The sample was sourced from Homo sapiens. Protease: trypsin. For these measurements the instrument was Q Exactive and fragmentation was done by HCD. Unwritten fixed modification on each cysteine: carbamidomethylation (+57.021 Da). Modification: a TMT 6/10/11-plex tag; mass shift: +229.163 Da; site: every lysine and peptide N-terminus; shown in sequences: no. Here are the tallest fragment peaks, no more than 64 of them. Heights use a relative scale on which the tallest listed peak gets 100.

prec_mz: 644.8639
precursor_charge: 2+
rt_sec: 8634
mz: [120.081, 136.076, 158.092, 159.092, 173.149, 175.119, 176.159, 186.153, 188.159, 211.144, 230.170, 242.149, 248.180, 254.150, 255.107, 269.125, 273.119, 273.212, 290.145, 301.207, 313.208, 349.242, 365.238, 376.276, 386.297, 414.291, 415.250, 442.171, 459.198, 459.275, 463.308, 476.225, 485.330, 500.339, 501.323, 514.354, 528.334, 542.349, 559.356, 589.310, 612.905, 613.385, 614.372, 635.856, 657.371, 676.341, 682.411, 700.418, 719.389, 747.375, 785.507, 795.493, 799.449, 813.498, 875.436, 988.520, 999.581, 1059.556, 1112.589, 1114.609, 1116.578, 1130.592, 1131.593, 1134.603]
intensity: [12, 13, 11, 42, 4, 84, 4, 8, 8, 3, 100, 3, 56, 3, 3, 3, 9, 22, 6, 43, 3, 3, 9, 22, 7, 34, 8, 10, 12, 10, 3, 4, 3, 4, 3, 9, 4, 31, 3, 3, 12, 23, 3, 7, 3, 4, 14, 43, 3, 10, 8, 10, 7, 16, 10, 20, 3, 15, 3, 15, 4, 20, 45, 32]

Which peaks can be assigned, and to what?
y1-NH3 158.09; immonium W 159.09; y1 175.12; cleaved tag 230.17; int. LQ 242.15; y2-NH3 273.12; a1 273.21; y2 290.15; b1 301.21; a2 386.30; b2 414.29; y3-NH3 459.20; y3 476.23; a3 514.35; b3 542.35; y4 589.31; b4 613.39; precursor-H2O++ 635.86; y5 676.34; b5-H2O 682.41; b5 700.42; y6 747.38; a6 785.51; b6-H2O 795.49; b6 813.50; y7 875.44; y8 988.52; b7 999.58; b8 1114.61

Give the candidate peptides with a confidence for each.
ALQASLWDR
Estimated confidence: high
Alternatives: nothing close

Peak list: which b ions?
b1, b2, b3, b4, b5, b6, b7 and b8.

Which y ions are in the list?
y1, y2, y3, y4, y5, y6, y7 and y8.

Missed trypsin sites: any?
No missed cleavages.